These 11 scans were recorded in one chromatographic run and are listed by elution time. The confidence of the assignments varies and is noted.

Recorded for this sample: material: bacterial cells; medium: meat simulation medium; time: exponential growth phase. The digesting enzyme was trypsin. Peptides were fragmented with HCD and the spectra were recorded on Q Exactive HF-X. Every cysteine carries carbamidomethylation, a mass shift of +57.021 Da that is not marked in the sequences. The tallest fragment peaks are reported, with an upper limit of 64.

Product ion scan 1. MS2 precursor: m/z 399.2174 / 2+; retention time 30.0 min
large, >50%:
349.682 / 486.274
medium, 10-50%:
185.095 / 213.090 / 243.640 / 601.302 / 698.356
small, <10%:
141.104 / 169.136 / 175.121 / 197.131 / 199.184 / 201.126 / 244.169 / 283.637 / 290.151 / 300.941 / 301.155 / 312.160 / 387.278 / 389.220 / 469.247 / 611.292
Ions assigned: 175.121 = y1 +R | 290.151 = y2 +D | 389.220 = y3 +V | 486.274 = y4 +P | 243.640 = y4^2 | 601.302 = y5 +D | 301.155 = y5^2 | 698.356 = y6 +P | 349.682 = y6^2 | 197.131 = b2 +VP | 312.160 = b3 +D | 469.247 = y4-NH3 | 169.136 = a2 | 185.095 = int PD-CO | 213.090 = int PD
ID: VPDPVDR
Match probability: 99%
Competing matches: none
Modifications: none; Bonds covered: 6 of 6

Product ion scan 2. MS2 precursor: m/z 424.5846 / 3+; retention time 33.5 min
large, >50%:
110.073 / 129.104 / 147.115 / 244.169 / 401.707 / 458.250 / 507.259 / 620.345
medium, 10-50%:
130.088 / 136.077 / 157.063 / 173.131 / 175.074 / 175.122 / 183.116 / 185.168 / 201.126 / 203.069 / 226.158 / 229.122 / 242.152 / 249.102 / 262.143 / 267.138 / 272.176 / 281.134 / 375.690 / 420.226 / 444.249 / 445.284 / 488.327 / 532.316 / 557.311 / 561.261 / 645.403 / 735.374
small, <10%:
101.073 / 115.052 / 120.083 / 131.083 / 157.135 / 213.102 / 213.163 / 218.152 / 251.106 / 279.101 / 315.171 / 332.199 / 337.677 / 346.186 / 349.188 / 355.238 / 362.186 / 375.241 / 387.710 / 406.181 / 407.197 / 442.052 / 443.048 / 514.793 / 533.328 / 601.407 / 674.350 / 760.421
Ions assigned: 147.115 = y1 +K | 244.169 = y2 +P | 561.261 = b5 | 281.134 = b5^2 | 674.350 = b6 +I | 337.677 = b6^2 | 401.707 = b7^2 +Q | 458.250 = b8^2 +I | 514.793 = b9^2 +I | 129.104 = y1-H2O | 130.088 = y1-NH3 | 226.158 = y2-H2O | 355.238 = int IQI | 101.073 = imm Q | 110.073 = imm H
ID: HNATHIQIIPK
Match probability: 99%
Competing matches: none
Modifications: none; Bonds covered: 6 of 10
Another precursor seems to contribute: LDLSASSR (2+), giving 175.122 = y1 | 229.122 = b2 | 349.188 = y3 | 420.226 = y4 | 507.259 = y5 | 620.345 = y6 | 735.374 = y7

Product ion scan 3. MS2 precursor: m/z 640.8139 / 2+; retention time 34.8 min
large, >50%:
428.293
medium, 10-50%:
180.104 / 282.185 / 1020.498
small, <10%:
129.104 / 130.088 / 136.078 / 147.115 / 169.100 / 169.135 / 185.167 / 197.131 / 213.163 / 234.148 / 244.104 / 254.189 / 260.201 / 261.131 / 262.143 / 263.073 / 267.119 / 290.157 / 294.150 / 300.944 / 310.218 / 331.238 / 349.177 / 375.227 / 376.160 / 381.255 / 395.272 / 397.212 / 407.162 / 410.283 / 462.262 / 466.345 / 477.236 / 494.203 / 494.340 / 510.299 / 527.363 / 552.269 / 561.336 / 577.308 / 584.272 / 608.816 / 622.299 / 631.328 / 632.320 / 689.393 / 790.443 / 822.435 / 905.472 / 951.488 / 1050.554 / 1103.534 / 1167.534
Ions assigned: 147.115 = y1 +K | 262.143 = y2 +D | 375.227 = y3 +I | 462.262 = y4 +S | 561.336 = y5 +V | 689.393 = y6 +Q | 790.443 = y7 +T | 905.472 = y8 +D | 1020.498 = y9 +D | 1167.534 = y10 +M(+15.99) | 584.272 = y10^2 | 261.131 = b2 +LM(+15.99) | 376.160 = b3 +D | 129.104 = y1-H2O | 130.088 = y1-NH3 | 1103.534 = y10-CH4SO | 552.269 = y10-CH4SO^2 | 197.131 = b2-CH4SO | 608.816 = precursor-CH4SO^2
ID: LM(+15.99)DDTQVSIDK
Match probability: 99%
Competing matches: none
Modifications: oxidation on M2; Bonds covered: 10 of 10

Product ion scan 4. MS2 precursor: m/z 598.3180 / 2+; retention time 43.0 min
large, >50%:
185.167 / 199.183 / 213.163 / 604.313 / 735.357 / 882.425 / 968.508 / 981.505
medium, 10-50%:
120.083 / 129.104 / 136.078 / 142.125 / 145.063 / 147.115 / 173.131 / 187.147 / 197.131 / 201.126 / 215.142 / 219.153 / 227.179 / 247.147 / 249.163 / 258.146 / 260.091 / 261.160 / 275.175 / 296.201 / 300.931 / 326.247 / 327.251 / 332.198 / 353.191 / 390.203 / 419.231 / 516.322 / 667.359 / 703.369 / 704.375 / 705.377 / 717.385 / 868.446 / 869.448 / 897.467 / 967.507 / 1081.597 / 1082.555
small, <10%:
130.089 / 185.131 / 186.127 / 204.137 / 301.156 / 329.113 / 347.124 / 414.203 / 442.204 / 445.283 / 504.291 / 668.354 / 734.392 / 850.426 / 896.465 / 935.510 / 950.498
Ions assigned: 147.115 = y1 +K | 204.137 = y2 +G | 275.175 = y3 +A | 332.198 = y4 +G | 419.231 = y5 +S | 604.313 = y7 +GQ | 735.357 = y8 +M | 882.425 = y9 +F | 981.505 = y10 +V | 1082.555 = y11 +T | 215.142 = b2 +IT | 129.104 = y1-H2O | 130.089 = y1-NH3 | 186.127 = y2-H2O | 258.146 = y3-NH3 | 197.131 = b2-H2O | 296.201 = b3-H2O | 187.147 = a2 | 120.083 = imm F
ID: ITVFMGQSGAGK
Match probability: 75%
Competing matches: LTVFMGQSGAGK, 25%
Mass alone cannot separate the I and L versions.

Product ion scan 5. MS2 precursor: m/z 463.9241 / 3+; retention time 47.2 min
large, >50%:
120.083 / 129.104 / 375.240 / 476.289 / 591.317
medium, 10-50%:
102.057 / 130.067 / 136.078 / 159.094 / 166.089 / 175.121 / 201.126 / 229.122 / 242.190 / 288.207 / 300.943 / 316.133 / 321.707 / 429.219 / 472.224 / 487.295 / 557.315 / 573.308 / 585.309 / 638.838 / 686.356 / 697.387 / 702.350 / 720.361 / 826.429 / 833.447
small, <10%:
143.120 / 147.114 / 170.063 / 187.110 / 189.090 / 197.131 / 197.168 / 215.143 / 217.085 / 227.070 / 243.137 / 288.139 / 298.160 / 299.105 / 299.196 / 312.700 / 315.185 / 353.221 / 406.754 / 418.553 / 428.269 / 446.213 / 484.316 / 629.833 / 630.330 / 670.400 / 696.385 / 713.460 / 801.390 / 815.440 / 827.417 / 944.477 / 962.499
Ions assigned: 175.121 = y1 +R | 288.207 = y2 +L | 375.240 = y3 +S | 476.289 = y4 +T | 591.317 = y5 +D | 720.361 = y6 +E | 833.447 = y7 +L | 962.499 = y8 +E | 638.838 = y10^2 +KW | 242.190 = b2 +IK | 428.269 = b3 +W | 557.315 = b4 +E | 670.400 = b5 +L | 573.308 = y5-H2O | 702.350 = y6-H2O | 815.440 = y7-H2O | 944.477 = y8-H2O | 629.833 = y10-H2O^2 | 630.330 = y10-NH3^2 | 189.090 = int TS | 201.126 = int SL | 215.143 = int EL-CO | 217.085 = int DT | 243.137 = int EL | 288.139 = int WE-CO | 315.185 = int KW | 316.133 = int WE | 429.219 = int WEL | 102.057 = imm E | 159.094 = imm W
ID: IKWELEDTSLR
Match probability: 99%
Competing matches: none
Modifications: none; Bonds covered: 10 of 10

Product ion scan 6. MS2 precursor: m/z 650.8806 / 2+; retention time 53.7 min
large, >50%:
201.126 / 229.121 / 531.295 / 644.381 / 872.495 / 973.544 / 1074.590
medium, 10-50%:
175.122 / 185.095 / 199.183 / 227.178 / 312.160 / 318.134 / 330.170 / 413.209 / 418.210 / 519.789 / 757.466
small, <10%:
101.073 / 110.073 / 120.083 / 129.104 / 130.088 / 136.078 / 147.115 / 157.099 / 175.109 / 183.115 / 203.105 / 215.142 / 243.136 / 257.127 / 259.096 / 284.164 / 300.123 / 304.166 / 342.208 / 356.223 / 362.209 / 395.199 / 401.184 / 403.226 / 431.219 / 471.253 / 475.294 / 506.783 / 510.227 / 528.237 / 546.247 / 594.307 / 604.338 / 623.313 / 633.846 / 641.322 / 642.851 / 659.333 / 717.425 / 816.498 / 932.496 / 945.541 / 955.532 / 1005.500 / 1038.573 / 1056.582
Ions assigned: 147.115 = y1 +K | 362.209 = y3 +TN | 475.294 = y4 +I | 604.338 = y5 +E | 717.425 = y6 +I | 816.498 = y7 +V | 945.541 = y8 +E | 1074.590 = y9 +E | 227.178 = b2 +LL | 356.223 = b3 +E | 129.104 = y1-H2O | 130.088 = y1-NH3 | 1056.582 = y9-H2O | 199.183 = a2
ID: LLEEVIEITNK
Match probability: 90%
Competing matches: none
Modifications: none; Bonds covered: 8 of 10
Another precursor seems to contribute: DLTTDLIINER (2+), giving 175.122 = y1 | 229.121 = b2 | 304.166 = y2 | 330.170 = b3 | 418.210 = y3 | 431.219 = b4 | 531.295 = y4 | 546.247 = b5 | 644.381 = y5 | 659.333 = b6 | 757.466 = y6 | 872.495 = y7 | 973.544 = y8

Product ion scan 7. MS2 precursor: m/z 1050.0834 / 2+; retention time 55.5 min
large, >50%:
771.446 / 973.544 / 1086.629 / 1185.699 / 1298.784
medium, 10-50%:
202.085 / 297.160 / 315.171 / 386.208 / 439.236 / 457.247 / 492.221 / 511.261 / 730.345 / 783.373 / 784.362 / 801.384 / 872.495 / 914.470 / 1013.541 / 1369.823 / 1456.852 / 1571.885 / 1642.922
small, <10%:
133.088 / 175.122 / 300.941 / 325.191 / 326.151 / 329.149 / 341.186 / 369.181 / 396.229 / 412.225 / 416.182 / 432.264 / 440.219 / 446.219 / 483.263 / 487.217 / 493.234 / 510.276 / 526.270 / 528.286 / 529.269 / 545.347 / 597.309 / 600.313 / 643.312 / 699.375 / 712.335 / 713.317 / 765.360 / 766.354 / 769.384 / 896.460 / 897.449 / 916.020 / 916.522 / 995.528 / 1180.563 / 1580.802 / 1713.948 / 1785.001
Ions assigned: 175.122 = y1 +R | 432.264 = y4 +SAV | 545.347 = y5 +I | 771.446 = y7 +PE | 872.495 = y8 +T | 973.544 = y9 +T | 1086.629 = y10 +I | 1185.699 = y11 +V | 1298.784 = y12 +I | 1369.823 = y13 +A | 1456.852 = y14 +S | 1571.885 = y15 +D | 1642.922 = y16 +A | 1713.948 = y17 +A | 1785.001 = y18 +A | 202.085 = b2 +NS | 315.171 = b3 +I | 386.208 = b4 +A | 457.247 = b5 +A | 528.286 = b6 +A | 643.312 = b7 +D | 730.345 = b8 +S | 801.384 = b9 +A | 914.470 = b10 +I | 1013.541 = b11 +V | 297.160 = b3-H2O | 369.181 = b4-NH3 | 439.236 = b5-H2O | 440.219 = b5-NH3 | 510.276 = b6-H2O | 511.261 = b6-NH3 | 712.335 = b8-H2O | 713.317 = b8-NH3 | 783.373 = b9-H2O | 784.362 = b9-NH3 | 896.460 = b10-H2O | 897.449 = b10-NH3 | 995.528 = b11-H2O | 329.149 = int AAAD
ID: NSIAAADSAIVITTPEISAVR
Match probability: 99%
Competing matches: none
Modifications: none; Bonds covered: 16 of 20

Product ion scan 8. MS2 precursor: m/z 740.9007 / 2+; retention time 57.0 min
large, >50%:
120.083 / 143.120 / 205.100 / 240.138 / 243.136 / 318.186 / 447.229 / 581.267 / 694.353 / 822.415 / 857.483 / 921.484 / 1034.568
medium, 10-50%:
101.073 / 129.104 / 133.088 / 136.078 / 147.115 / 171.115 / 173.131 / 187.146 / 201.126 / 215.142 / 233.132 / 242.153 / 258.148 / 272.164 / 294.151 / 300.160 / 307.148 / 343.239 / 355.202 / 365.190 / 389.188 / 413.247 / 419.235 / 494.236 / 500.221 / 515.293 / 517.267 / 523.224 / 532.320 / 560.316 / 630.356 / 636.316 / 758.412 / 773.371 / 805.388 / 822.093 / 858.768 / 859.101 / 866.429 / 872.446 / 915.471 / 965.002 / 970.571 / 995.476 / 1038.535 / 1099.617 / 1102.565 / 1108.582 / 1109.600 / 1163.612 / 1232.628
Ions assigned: 147.115 = y1 +K | 294.151 = y2 +M(+15.99) | 365.190 = y3 +A | 494.236 = y4 +E | 581.267 = y5 +S | 694.353 = y6 +L | 822.415 = y7 +Q | 921.484 = y8 +V | 1034.568 = y9 +L | 1163.612 = y10 +E | 205.100 = b2 +FG | 318.186 = b3 +L | 447.229 = b4 +E | 560.316 = b5 +L | 129.104 = y1-H2O | 517.267 = y5-CH4SO | 630.356 = y6-CH4SO | 758.412 = y7-CH4SO | 805.388 = y7-NH3 | 857.483 = y8-CH4SO | 970.571 = y9-CH4SO | 1099.617 = y10-CH4SO | 419.235 = a4 | 532.320 = a5 | 300.160 = int GLE | 413.247 = int GLEL | 101.073 = imm Q | 120.083 = imm F
ID: FGLELVQLSEAM(+15.99)K
Match probability: 99%
Competing matches: none
Modifications: oxidation on M12; Bonds covered: 11 of 12

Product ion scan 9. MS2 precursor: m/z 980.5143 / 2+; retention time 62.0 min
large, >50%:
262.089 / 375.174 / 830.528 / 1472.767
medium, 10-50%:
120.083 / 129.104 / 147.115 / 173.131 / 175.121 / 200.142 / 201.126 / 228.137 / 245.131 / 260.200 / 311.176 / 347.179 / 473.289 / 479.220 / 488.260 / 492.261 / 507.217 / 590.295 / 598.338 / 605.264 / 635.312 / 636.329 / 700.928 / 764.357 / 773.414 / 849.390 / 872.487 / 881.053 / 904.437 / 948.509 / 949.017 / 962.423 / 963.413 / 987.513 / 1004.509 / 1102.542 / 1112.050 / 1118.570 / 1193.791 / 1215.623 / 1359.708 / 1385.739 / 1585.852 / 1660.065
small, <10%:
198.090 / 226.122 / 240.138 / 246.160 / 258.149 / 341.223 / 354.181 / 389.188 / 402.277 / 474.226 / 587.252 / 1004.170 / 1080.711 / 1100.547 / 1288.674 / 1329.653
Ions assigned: 175.121 = y1 +R | 246.160 = y2 +A | 473.289 = y4 +NI | 773.414 = y6 +HY | 872.487 = y7 +V | 987.513 = y8 +D | 1102.542 = y9 +D | 1215.623 = y10 +L | 1385.739 = y12 +GL | 1472.767 = y13 +S | 1585.852 = y14 +L | 262.089 = b2 +M(+15.99)N | 375.174 = b3 +L | 488.260 = b4 +L | 198.090 = b2-CH4SO | 311.176 = b3-CH4SO | 347.179 = a3 | 948.509 = precursor-CH4SO^2 | 240.138 = int LSG-H2O | 258.149 = int LSG | 341.223 = int NLL | 949.017 = precursor-CH4SO^2+i
ID: M(+15.99)NLLSGLLDDVHYNIAR
Match probability: 99%
Competing matches: none
Modifications: oxidation on M1; Bonds covered: 12 of 16

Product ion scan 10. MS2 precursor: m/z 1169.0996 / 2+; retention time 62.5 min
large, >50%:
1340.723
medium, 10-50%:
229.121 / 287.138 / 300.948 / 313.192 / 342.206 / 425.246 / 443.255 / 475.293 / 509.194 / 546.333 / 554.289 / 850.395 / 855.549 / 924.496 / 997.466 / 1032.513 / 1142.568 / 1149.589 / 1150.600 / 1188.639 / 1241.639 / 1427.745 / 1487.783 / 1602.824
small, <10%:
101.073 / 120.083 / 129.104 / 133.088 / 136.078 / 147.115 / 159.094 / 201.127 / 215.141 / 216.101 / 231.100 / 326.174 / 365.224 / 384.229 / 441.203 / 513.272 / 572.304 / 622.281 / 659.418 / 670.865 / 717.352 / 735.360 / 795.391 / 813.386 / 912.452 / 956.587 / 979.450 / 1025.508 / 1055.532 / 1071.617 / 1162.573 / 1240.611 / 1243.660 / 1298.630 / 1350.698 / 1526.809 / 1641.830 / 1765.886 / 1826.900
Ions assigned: 147.115 = y1 +K | 475.293 = y5 | 546.333 = y6 +A | 659.418 = y7 +I | 855.549 = y9 +PV | 956.587 = y10 +T | 1071.617 = y11 +D | 1243.660 = y13 +GD | 1340.723 = y14 +P | 670.865 = y14^2 | 1487.783 = y15 +F | 1602.824 = y16 +D | 1765.886 = y17 +Y | 229.121 = b2 +DL | 342.206 = b3 +L | 443.255 = b4 +T | 572.304 = b5 +E | 735.360 = b6 +Y | 850.395 = b7 +D | 997.466 = b8 +F | 129.104 = y1-H2O | 425.246 = b4-H2O | 554.289 = b5-H2O | 717.352 = b6-H2O | 979.450 = b8-H2O | 201.127 = a2 | 215.141 = int LT | 216.101 = int AGS | 231.100 = int TE | 287.138 = int AGSA | 509.194 = int TEYD | 120.083 = imm F | 136.078 = imm Y
ID: DLLTEYDFPGDDTPVIAGSALK
Match probability: 99%
Competing matches: none
Modifications: none; Bonds covered: 15 of 21

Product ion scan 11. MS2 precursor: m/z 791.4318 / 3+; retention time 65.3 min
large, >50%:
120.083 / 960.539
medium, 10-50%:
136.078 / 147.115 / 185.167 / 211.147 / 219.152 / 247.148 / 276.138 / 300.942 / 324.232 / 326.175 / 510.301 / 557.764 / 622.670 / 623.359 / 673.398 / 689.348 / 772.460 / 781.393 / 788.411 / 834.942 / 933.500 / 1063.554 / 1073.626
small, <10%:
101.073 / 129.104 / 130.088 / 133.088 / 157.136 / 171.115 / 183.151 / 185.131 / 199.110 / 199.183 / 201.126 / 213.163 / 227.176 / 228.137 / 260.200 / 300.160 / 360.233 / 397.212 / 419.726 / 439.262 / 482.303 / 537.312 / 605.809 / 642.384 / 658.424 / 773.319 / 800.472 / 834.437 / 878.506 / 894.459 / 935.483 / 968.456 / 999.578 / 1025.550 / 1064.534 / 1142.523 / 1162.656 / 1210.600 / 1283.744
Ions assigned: 147.115 = y1 +K | 673.398 = y6 | 772.460 = y7 +V | 999.578 = y9 +NL | 1162.656 = y10 +Y | 136.078 = b2^2 +RN | 689.348 = b6 | 788.411 = b7 +V | 935.483 = b8 +F | 1063.554 = b9 +Q | 1210.600 = b10 +F | 605.809 = b10^2 | 129.104 = y1-H2O | 130.088 = y1-NH3 | 101.073 = imm Q | 120.083 = imm F
ID: RNDVGFVFQFYNLVPNLTTK
Match probability: 90%
Competing matches: none
Modifications: none; Bonds covered: 10 of 19
Another precursor seems to contribute: AIDPIIPLSLFNNR (2+), giving 185.131 = b2 | 300.160 = b3 | 397.212 = b4 | 960.539 = y8 | 1073.626 = y9